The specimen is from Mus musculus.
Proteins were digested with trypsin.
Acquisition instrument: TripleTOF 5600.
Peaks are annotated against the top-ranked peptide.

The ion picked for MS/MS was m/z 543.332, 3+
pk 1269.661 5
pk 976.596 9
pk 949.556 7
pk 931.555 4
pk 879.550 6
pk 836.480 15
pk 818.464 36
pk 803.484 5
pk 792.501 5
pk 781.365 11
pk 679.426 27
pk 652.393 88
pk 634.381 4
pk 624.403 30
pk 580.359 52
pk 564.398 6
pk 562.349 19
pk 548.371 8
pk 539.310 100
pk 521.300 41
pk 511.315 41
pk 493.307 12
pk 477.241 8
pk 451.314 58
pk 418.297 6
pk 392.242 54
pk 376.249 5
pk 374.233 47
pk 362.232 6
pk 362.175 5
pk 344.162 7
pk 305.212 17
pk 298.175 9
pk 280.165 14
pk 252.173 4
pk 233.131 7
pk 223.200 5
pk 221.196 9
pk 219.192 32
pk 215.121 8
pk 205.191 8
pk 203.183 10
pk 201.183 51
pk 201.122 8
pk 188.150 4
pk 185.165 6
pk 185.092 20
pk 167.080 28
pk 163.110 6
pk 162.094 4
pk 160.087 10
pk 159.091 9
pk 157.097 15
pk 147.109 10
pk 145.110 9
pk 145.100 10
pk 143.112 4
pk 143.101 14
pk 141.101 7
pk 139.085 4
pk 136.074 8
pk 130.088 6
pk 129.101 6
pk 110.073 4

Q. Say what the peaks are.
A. y1 451.314, y2 580.359, y3 679.426, y4 792.501, y5 879.550, y6 976.596, b1 392.242, b2 539.310, b3 652.393, b5 836.480, b6 949.556, y2-18 562.349, b2-18 521.300, b3-18 634.381, b5-18 818.464, b6-18 931.555, a2 511.315, a3 624.403, int PS-28 157.097, int PS-18 167.080, int PS 185.092, int SL 201.122, int IPS-18 280.165, int IPS 298.175, whole tag 305.212

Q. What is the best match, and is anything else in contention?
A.
1) (itraq8)-SFIPSLVEK(itraq8) | very high, 99%

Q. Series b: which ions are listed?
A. b1, b2, b3, b5 and b6.